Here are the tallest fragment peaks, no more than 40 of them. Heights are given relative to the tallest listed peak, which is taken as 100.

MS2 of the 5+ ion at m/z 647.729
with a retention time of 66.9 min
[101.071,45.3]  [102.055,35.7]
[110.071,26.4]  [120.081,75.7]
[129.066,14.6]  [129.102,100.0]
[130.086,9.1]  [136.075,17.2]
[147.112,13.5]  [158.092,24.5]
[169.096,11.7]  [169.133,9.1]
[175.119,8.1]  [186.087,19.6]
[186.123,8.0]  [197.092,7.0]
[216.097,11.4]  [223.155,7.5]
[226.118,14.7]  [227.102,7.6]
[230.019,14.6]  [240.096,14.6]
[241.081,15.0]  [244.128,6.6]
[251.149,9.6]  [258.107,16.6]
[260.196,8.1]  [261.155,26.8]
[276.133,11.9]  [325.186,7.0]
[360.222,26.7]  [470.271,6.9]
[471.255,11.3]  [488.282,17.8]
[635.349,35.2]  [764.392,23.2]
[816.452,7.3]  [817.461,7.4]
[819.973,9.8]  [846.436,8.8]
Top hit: KLMQLQHEKAELEQHLEQEQEFQVNK
Reliability: fairly high
Competing matches: -
Intensity explained: 62% | Cleavages seen: 7 of 25 | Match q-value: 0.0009 | From protein: Coiled-coil domain-containing protein 6 (CCDC6, Q16204) | Taxon: Homo sapiens | Precursor neutral mass: 3233.609 Da | Stretches of unproven order: K1-Q4, L5-Q20
What each peak is: 147.112 -> y1; 261.155 -> y2; 360.222 -> y3; 488.282 -> y4; 635.349 -> y5; 764.392 -> y6; 251.149 -> b4++; 129.102 -> y1-H2O; 130.086 -> y1-NH3; 244.128 -> y2-NH3; 470.271 -> y4-H2O; 471.255 -> y4-NH3; 101.071 -> imm Q; 102.055 -> imm E; 110.071 -> imm H; 120.081 -> imm F

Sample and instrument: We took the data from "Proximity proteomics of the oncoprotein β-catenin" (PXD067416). Species: Homo sapiens. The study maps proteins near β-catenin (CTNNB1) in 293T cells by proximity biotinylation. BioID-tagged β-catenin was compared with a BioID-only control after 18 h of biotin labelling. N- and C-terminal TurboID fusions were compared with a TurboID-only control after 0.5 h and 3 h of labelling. Sample conditions: strain: HEK293T; material: cells, streptavidin pull-down of biotinylated proteins; treatment: biotin; dose: 500 µM biotin; time: 3 h biotin labelling; medium: DMEM with 10% fetal bovine serum. Enzyme: trypsin. Fragmentation was carried out by HCD, with LTQ Orbitrap Velos as the instrument.